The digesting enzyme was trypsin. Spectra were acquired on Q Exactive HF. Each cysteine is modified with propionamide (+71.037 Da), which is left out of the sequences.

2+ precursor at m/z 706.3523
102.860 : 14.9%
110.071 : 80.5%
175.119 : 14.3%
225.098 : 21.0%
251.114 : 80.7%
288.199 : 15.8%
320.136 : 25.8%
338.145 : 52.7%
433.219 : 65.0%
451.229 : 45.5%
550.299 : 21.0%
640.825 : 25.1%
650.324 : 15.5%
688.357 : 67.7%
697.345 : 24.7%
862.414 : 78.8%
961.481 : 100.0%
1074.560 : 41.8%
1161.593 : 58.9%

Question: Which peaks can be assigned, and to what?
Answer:
mz,ion
175.12,y1+
688.36,y6+
862.41,y7+
961.48,y8+
1074.56,y9+
1161.59,y10+
251.11,b2+
338.15,b3+
451.23,b4+
550.30,b5+
640.83,y11-H2O++
320.14,b3-H2O+
433.22,b4-H2O+
697.35,precursor-H2O++
225.10,HS internal
110.07,Imm-H

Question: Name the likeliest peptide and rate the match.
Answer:
* [+42.0106]-AHSLVCPETVSR 99%

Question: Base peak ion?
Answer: m/z 961.481 is assigned as y8+, that is, the last 8 residues (VCPETVSR), charge 1+.